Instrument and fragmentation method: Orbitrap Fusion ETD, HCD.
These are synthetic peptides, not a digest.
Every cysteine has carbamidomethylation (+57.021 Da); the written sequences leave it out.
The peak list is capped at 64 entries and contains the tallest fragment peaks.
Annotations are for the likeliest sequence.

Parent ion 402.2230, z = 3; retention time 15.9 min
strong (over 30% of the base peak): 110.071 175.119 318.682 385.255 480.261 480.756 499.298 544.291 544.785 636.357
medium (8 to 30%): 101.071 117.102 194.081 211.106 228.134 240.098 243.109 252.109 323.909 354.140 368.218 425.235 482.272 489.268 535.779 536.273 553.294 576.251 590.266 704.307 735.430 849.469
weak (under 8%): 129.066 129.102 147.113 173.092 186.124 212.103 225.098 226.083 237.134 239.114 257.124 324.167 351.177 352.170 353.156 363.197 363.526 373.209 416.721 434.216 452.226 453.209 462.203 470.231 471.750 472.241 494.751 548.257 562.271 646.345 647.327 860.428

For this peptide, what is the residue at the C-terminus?
That is arginine (R).

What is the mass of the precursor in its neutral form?
1203.647 Da; that is (m/z − 1.00728) times 3.

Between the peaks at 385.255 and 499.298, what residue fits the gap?
The spacing comes out at 114.043. That corresponds to asparagine (N), residue mass 114.043.

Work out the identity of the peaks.
ion	m/z
y1 +R	175.12
y3 +PI	385.26
y4 +N	499.30
y5 +H	636.36
y5++	318.68
y6 +V	735.43
y6++	368.22
y7 +N	849.47
y7++	425.24
y8++ +Q	489.27
y9++ +Q	553.29
b2 +VQ	228.13
b4 +QN	470.23
y4-NH3	482.27
y7-NH3++	416.72
y8-NH3++	480.76
y9-NH3++	544.79
b2-NH3	211.11
b4-H2O	452.23
b4-NH3	453.21
int. NP	212.10
int. VH	237.13
int. QN	243.11
int. HN	252.11
int. QQ	257.12
int. NVH	351.18
immonium Q	101.07
immonium H	110.07

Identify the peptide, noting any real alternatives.
VQQNVHNPIR
Posterior probability: 99%

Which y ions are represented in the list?
y1, y3, y4, y5, y6, y7, y8 and y9.

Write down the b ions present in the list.
b2 and b4.

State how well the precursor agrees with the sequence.
m/z (calc) = 402.2230; error = -0.1 ppm.

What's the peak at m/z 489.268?
That's y8++ at m/z 489.268, in other words the last 8 residues (QNVHNPIR), charge 2+.